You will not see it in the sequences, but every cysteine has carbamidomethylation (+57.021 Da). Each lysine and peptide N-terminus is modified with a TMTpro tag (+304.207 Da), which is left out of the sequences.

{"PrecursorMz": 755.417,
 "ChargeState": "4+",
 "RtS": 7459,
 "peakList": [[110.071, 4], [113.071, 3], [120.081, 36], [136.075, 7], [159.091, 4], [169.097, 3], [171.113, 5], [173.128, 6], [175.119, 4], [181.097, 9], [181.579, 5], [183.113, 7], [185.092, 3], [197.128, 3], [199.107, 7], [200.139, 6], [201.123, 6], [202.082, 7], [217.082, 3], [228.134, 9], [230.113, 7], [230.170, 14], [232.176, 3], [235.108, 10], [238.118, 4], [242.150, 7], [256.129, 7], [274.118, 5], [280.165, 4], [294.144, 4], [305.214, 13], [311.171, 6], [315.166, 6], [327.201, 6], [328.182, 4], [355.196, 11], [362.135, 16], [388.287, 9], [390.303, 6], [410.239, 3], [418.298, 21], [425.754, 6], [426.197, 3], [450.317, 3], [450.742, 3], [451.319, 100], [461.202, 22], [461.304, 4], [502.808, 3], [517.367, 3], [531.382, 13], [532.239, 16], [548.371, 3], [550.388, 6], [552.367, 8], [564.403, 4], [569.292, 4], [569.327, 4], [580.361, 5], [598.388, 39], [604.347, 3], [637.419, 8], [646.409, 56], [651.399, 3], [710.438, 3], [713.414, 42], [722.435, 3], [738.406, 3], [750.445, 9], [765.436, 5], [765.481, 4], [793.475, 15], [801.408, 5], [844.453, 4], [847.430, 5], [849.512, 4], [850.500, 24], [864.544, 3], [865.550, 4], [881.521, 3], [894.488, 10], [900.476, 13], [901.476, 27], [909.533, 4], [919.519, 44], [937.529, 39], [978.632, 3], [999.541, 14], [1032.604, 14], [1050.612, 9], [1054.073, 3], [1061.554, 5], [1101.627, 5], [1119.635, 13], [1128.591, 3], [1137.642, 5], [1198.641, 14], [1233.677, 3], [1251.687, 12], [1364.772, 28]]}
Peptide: LLDFGSLSNLQVTQPTVGMN[Deamidated]FK
Certainty: 0.99
Modifications: deamidation on N20 | Molecular formula: C124[13C]14H222N28[15N]4O40S | Intensity explained: 66% | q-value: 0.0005 | Organism: Mus musculus | Neutral mass: 3017.639 Da
Fragment matches: immonium F at 120.081 | int PT-CO at 171.113 | int SL-CO at 173.128 | int PT-H2O at 181.097 | int SL-H2O at 183.113 | int PT at 199.107 | int NL-CO at 200.139 | int SL at 201.123 | int SN at 202.082 | int NL at 228.134 | int TQ at 230.113 | int LQ at 242.150 | cleaved tag at 305.214 | int LSN at 315.166 | int PTVG at 355.196 | a1+ at 390.303 | b1+ at 418.298 | y1+ at 451.319 | b2+ at 531.382 | y2+ at 598.388 | b3+ at 646.409 | y3+ at 713.414 | a4+ at 765.481 | b4+ at 793.475 | y4+ at 844.453 | b5+ at 850.500 | y5+ at 901.476 | a6+ at 909.533 | b6-H2O+ at 919.519 | b6+ at 937.529 | b7-H2O+ at 1032.604 | b7+ at 1050.612 | b8-H2O+ at 1119.635 | b8+ at 1137.642 | y8+ at 1198.641 | b9-H2O+ at 1233.677 | b9+ at 1251.687 | b10+ at 1364.772

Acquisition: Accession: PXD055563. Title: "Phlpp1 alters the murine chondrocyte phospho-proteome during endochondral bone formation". Sample: Mus musculus. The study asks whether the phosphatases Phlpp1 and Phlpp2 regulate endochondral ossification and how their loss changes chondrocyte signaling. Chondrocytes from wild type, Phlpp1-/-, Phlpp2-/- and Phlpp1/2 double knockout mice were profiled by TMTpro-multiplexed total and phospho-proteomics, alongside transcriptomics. Conditions of this sample: material: chondrocytes; extract: total protein (unenriched); fraction: 08. Enzymatic digestion was performed using trypsin. The measurements were made on Orbitrap Fusion Lumos.